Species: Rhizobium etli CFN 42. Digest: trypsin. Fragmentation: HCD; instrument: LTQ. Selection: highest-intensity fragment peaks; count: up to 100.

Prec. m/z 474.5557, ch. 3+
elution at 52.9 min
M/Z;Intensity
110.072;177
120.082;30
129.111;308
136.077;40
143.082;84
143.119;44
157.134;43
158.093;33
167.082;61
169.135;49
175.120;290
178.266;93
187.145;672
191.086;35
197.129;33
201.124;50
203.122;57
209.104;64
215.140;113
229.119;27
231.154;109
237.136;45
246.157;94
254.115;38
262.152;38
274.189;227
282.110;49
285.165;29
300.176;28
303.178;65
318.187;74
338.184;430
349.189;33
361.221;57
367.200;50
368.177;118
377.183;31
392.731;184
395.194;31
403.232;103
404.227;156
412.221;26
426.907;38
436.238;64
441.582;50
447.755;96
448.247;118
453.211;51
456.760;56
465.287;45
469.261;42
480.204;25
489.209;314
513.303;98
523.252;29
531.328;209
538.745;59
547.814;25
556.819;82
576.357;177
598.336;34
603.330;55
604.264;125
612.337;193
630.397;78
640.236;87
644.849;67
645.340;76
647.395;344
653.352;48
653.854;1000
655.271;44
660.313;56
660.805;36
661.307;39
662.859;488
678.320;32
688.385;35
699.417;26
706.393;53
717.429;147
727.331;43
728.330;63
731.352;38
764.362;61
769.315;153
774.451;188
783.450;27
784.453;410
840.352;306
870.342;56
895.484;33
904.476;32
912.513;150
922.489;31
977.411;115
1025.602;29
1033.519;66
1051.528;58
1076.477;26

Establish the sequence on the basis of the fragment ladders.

From precursor m/z 474.5557 and charge 3+, the neutral mass comes to 1420.645 Da.

y ions in order from the C-terminus, measured from water plus a proton (19.018):
y1 175.120: +156.102 = R
y2 338.184: +163.064 = Y
y3 453.211: +115.027 = D
y5 655.271: +202.060 = perhaps A + M, or D + S (order unknown)
y6 769.315: +114.044 = N
y7 840.352: +71.037 = A
y8 977.411: +137.059 = H
y9 1076.477: +99.066 = V
Difference between MH+ and the last y ion: 345.18 = an unresolved gap

b-ion ladder, read starting at the N-terminus, from a single proton (1.007):
b2 215.140: +214.133 = perhaps L/I + T (order unknown)
b ion 653.352: +438.212 = an unresolved gap

b 215.140 plus y 1076.477 differs from the neutral mass plus two protons by 131.04 = M

Putting the steps together: [gap 214.133]MVHAN[gap 202.060]DYR. This is not a full sequence.

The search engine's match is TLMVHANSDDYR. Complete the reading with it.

The gap of 214.133 is TL, calculated 214.132.
The gap of 202.060 is SD, calculated 202.059.
Its calculated mass is 1420.641 Da, and the precursor gives 1420.645.

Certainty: 99%
Explained peaks: 175.120 (y(1)), 338.184 (y(2)), 453.211 (y(3)), 655.271 (y(5)), 769.315 (y(6)), 840.352 (y(7)), 977.411 (y(8)), 489.209 (y(8)++), 1076.477 (y(9)), 538.745 (y(9)++), 604.264 (y(10)++), 660.805 (y(11)++), 215.140 (b(2)), 653.352 (b(6)), 158.093 (y(1)-NH3), 480.204 (y(8)-H2O++), 197.129 (b(2)-H2O), 187.145 (a(2)), 318.187 (a(3)), 368.177 (int(MVH)), 110.072 (H immonium), 136.077 (Y immonium), 661.307 (y(11)++ iso1)